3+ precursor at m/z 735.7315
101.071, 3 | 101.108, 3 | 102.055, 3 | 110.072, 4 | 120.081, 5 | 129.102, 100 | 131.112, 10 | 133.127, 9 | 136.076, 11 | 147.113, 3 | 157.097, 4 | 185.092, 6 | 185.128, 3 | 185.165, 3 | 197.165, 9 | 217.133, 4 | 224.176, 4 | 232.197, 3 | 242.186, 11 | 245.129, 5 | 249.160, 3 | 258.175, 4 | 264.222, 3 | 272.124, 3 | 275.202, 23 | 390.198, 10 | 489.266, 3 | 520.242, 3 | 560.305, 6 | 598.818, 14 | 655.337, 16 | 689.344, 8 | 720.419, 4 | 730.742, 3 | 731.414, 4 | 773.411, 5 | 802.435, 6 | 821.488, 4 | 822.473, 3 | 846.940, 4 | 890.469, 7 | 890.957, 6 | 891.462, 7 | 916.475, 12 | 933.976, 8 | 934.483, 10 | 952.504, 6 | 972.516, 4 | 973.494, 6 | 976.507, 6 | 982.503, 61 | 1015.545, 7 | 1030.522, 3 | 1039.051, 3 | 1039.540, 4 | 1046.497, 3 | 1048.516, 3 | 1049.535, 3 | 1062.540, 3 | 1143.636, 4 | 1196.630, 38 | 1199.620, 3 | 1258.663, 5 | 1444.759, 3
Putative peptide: KIPSSFTSVDKVNIEAVGGEK
Chance of being right: 0.99
Elemental formula: C97H161N25O33; Monoisotopic mass: 2204.1689 Da; Precursor error: +1.7 ppm; Matched intensity: 59%; Bonds covered: 17 of 20; Source protein: Terminal uridylyltransferase 4 (TUT4, Q5TAX3); Position in protein: 183-203; Protein's organism: Homo sapiens; Measured neutral mass: 2204.173 Da
Ion assignments: y1-H2O+ at 129.102 | y19++ at 982.503 | y19+++ at 655.337 | y9+ at 916.475 | b2+ at 242.186 | y18++ M+1 at 934.483 | y4+ at 390.198 | y7+ at 689.344 | y18++ at 933.976 | y10+ at 1015.545 | y17++ at 890.469 | y8+ at 802.435 | y19-H2O++ at 973.494 | y6+ at 560.305 | Imm-F at 120.081 | y12+ at 1258.663 | y15++ at 773.411 | y11+ at 1143.636 | b2-H2O+ at 224.176 | y16++ at 846.940 | y20++ at 1039.051 | y1+ at 147.113 | y5+ at 489.266 | b10+ at 1062.540 | y14+ at 1444.759 | int. PSS at 272.124 | y20-NH3++ at 1030.522 | Imm-E at 102.055 | a1+ at 101.108 | int. PSSFT at 520.242

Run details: Origin (species): Homo sapiens. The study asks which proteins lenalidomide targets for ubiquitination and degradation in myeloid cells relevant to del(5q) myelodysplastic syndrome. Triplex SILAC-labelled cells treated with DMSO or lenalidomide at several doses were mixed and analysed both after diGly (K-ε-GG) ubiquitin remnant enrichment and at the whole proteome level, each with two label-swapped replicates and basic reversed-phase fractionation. Sample details: extract: whole proteome; method: triplex SILAC (light/medium/heavy), basic reversed-phase fractionation, Q Exactive; silac mix: light DMSO, medium lenalidomide 1 uM, heavy lenalidomide 10 uM; fraction: 08. The protein sample was treated with trypsin for digestion. Fragmentation by HCD.